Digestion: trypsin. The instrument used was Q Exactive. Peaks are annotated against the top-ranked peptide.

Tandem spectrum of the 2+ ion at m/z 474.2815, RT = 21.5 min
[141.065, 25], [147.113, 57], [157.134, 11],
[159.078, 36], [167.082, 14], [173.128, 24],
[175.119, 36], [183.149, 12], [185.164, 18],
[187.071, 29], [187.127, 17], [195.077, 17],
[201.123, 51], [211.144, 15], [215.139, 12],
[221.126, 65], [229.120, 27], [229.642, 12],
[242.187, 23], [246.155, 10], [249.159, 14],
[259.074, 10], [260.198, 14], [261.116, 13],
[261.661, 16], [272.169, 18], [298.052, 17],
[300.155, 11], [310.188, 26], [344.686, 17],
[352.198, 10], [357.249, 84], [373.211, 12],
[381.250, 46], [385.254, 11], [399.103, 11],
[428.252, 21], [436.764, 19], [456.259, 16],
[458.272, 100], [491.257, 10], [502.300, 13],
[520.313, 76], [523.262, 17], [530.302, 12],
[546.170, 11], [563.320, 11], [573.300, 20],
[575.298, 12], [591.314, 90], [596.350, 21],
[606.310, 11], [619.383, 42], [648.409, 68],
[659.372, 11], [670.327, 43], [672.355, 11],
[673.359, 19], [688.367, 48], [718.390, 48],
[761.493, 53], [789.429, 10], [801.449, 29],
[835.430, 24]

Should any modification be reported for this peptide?
No modification to report.

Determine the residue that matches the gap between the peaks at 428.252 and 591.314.
They sit 163.062 apart, and that matches tyrosine (Y) (residue mass 163.063).

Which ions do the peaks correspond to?
y1	147.113
a2	159.078
int. PI-CO	183.149
b2	187.071
int. PI	211.144
y2-H2O	242.187
y2	260.198
b3	300.155
b6++	344.686
y3	357.249
y6++	381.250
b4	428.252
y7-H2O++	436.764
y4-H2O	502.300
y4	520.313
a5	563.320
b5-H2O	573.300
b5	591.314
y5	648.409
b6	688.367
y6	761.493
b7	801.449

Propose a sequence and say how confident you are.
- GEIKYPIK: 99%

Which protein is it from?
T-complex protein 1 subunit alpha (CCT1, P28769), residues 189 to 196; it is shared, with other genes numbering 1.

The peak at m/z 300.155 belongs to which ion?
m/z 300.155 is labelled b3, which refers to the first 3 residues (GEI), charge 1+.